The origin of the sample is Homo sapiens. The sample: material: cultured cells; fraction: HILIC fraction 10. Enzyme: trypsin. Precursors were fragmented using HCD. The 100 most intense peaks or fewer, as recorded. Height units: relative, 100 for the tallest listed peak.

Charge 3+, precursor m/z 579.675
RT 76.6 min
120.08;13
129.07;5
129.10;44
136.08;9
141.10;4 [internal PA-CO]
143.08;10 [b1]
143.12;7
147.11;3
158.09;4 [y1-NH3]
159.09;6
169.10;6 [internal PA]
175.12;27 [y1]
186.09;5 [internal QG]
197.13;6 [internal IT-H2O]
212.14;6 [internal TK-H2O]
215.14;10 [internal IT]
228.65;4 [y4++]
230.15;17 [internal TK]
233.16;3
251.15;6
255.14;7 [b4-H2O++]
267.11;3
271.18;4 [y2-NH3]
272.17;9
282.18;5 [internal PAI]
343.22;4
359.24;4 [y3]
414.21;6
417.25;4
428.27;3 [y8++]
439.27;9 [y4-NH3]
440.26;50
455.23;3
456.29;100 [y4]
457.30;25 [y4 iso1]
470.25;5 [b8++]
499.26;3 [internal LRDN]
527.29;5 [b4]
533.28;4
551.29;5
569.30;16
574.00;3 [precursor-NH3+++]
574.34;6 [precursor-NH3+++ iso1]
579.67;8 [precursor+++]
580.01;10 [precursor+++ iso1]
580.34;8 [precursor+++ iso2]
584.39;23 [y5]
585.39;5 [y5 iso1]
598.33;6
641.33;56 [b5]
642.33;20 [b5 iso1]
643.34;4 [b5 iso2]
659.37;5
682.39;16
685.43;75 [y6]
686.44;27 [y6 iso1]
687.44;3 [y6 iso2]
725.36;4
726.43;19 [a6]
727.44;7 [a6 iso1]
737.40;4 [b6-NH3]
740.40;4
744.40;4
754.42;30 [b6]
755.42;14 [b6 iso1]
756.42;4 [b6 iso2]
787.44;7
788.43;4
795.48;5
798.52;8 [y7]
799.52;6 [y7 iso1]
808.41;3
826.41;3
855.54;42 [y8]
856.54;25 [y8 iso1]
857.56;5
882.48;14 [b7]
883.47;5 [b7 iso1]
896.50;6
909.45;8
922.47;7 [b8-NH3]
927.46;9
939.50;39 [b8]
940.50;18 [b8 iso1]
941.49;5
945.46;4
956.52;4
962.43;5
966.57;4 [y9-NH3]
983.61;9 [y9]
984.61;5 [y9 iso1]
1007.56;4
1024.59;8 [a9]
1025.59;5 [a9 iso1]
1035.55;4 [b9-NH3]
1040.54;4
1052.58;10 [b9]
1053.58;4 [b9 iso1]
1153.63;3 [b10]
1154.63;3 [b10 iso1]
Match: (+43.01)-VLRDNIQGITKPAIR
Conf.: 99%
Molecular formula: C75H133N25O22
Share of listed intensity explained: 72%
Bonds covered: 11 of 14
From protein: Histone H4 (H4C1, P62805)
Location: 22-36
Residues the ladder does not order: L2-D4, A13-I14